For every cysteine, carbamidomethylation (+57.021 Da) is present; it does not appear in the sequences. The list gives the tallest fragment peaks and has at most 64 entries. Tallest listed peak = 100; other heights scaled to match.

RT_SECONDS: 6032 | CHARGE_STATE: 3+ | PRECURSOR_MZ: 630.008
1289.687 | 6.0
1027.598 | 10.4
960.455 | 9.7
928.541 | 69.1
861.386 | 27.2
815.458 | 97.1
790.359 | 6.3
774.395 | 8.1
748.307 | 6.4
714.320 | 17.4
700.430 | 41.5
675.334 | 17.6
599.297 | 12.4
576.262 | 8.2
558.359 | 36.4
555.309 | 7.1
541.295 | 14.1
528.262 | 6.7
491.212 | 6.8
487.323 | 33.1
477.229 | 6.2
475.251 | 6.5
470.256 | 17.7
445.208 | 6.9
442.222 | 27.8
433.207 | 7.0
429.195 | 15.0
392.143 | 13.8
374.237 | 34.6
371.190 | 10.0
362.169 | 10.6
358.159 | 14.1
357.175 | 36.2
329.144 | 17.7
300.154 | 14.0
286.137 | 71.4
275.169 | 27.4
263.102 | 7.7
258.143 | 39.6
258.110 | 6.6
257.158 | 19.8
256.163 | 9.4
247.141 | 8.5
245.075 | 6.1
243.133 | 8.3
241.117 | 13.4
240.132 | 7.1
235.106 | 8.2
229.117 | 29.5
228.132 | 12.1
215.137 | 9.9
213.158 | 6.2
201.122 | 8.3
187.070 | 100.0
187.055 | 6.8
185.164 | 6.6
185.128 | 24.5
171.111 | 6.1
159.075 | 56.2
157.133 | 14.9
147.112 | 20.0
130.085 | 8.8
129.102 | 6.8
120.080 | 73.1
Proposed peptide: DAVALEDFVIDAAALVQK
Certainty: near certain, 99%
Also possible: none found
Formula: C85H138N20O28 | Calculated monoisotopic mass: 1886.9989 Da | Bonds covered: 15 of 17 | Order taken from the database: D1-A2
Peak annotations: 120.08 immonium F | 129.10 y1-H2O | 130.09 y1-NH3 | 147.11 y1 | 157.13 int(AL-CO) | 159.08 a2 | 171.11 int(AV) | 185.13 int(AL) | 185.16 int(VI-CO) | 187.07 b2 | 201.12 int(ID-CO) | 213.16 int(VI) | 215.14 int(LE-CO) | 228.13 int(VQ) | 229.12 int(ID) | 235.11 int(DF-CO) | 243.13 int(LE) | 245.08 int(ED) | 247.14 int(FV) | 256.16 int(AAL) | 257.16 y2-H2O | 258.14 a3 | 263.10 int(DF) | 275.17 y2 | 286.14 b3 | 300.15 int(IDA) | 329.14 int(DAAA) | 357.18 b4 | 358.16 int(LED) | 362.17 int(DFV) | 371.19 int(IDAA) | 374.24 y3 | 392.14 int(EDF) | 429.20 int(ALED) | 470.26 b5 | 475.25 int(DFVI) | 487.32 y4 | 491.21 int(EDFV) | 558.36 y5 | 599.30 b6 | 700.43 y7 | 714.32 b7 | 815.46 y8 | 861.39 b8 | 928.54 y9 | 960.46 b9 | 1027.60 y10 | 1289.69 y12

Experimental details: Material from Marchantia polymorpha was analysed. Recorded for this sample: run type: fraction series; material: thallus with rhizoids; pooled conditions: Tak-1, Tak-2, Mpfer-1, Mpmri-1; extract: strong cation exchange fractionation; fraction: SCX fraction 8. The digestion used trypsin. Mass spectrometer Q Exactive Plus, fragmentation HCD.